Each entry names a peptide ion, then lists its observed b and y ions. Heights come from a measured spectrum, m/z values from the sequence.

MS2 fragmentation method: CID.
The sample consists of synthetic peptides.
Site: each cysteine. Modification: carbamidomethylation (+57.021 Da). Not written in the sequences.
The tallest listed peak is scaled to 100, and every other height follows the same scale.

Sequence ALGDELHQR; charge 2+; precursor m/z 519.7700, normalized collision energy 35
175.119 4 y1
185.128 7 b2
242.150 2 b3
277.164 1 y4 2+
303.178 25 y2
341.685 5 y5 2+
357.177 7 b4
368.685 1 b7 2+
399.199 9 y6 2+
427.709 100 y7 2+
432.714 1 b8 2+
440.236 36 y3
484.251 26 y8 2+
486.219 5 b5
553.320 22 y4
599.304 5 b6
682.363 24 y5
736.362 20 b7
797.390 7 y6
854.411 63 y7
864.421 6 b8
967.496 1 y8

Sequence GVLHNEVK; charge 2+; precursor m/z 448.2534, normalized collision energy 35
147.113 9 y1
157.097 5 b2
204.124 1 b4 2+
245.137 1 y4 2+
246.181 18 y2
261.145 1 b5 2+
270.181 3 b3
313.666 19 y5 2+
325.666 1 b6 2+
370.208 83 y6 2+
375.201 37 b7 2+
375.224 37 y3
407.240 7 b4
419.743 100 y7 2+
489.267 18 y4
521.283 9 b5
626.326 36 y5
650.326 23 b6
739.410 24 y6
749.394 25 b7
838.478 4 y7

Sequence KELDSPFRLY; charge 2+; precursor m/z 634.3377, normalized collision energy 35
182.081 1 y1
258.145 5 b2
287.148 1 b5 2+
295.165 1 y2
348.197 1 y5 2+
371.229 6 b3
391.713 1 y6 2+
409.208 1 b7 2+
451.266 6 y3
486.256 41 b4
487.259 18 b8 2+
543.801 19 b9 2+
570.290 1 y9 2+
573.288 6 b5
598.335 3 y4
670.341 1 b6
695.388 39 y5
782.420 100 y6
817.409 2 b7
897.446 29 y7
973.510 2 b8
1010.531 45 y8
1086.594 1 b9
1139.573 41 y9

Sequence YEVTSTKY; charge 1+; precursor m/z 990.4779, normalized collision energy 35
293.113 19 b2
310.176 14 y2
392.182 36 b3
411.224 25 y3
493.229 63 b4
498.256 50 y4
580.261 28 b5
599.304 79 y5
681.309 54 b6
698.372 100 y6
809.404 78 b7
827.415 46 y7

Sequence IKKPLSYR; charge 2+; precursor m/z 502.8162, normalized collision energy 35
175.119 3 y1
234.171 1 b4 2+
242.186 23 b2
269.653 1 y4 2+
318.179 1 y5 2+
334.229 1 b6 2+
338.182 1 y2
370.281 8 b3
382.227 20 y6 2+
425.214 5 y3
446.274 18 y7 2+
467.334 6 b4
538.298 2 y4
580.418 3 b5
635.351 100 y5
667.450 1 b6
763.446 55 y6
830.513 2 b7
891.541 1 y7

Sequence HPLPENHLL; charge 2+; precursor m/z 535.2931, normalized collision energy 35
223.132 1 b4 2+
235.119 22 b2
245.186 5 y2
313.169 1 y5 2+
344.674 2 b6 2+
348.203 5 b3
361.695 3 y6 2+
382.245 3 y3
413.204 90 b7 2+
418.237 1 y7 2+
445.256 1 b4
466.764 35 y8 2+
469.746 100 b8 2+
496.288 6 y4
574.298 5 b5
625.330 1 y5
688.341 9 b6
722.383 30 y6
825.400 17 b7
835.467 19 y7
932.520 14 y8
938.484 1 b8

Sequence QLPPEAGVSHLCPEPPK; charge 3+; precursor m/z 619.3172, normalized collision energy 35
242.150 3 b2
244.166 1 y2
284.160 1 y5 2+
339.203 1 b3
341.218 5 y3
364.176 1 y6 2+
420.718 1 y7 2+
436.255 1 b4
470.261 1 y4
489.247 2 y8 2+
532.763 4 y9 2+
565.298 1 b5
565.304 1 b11 2+
567.314 3 y5
582.298 3 y10 2+
610.808 8 y11 2+
636.335 2 b6
645.319 1 b12 2+
646.327 5 y12 2+
693.357 1 b7
710.848 2 y13 2+
727.344 2 y6
758.367 1 b14 2+
759.375 8 y14 2+
792.425 1 b8
806.893 1 b15 2+
807.901 100 y15 2+
840.428 1 y7
855.419 1 b16 2+
864.443 1 y16 2+
879.457 1 b9
977.487 1 y8
1016.516 1 b10
1064.519 1 y9
1129.600 1 b11
1163.588 1 y10
1220.609 1 y11
1291.646 1 y12
1420.689 1 y13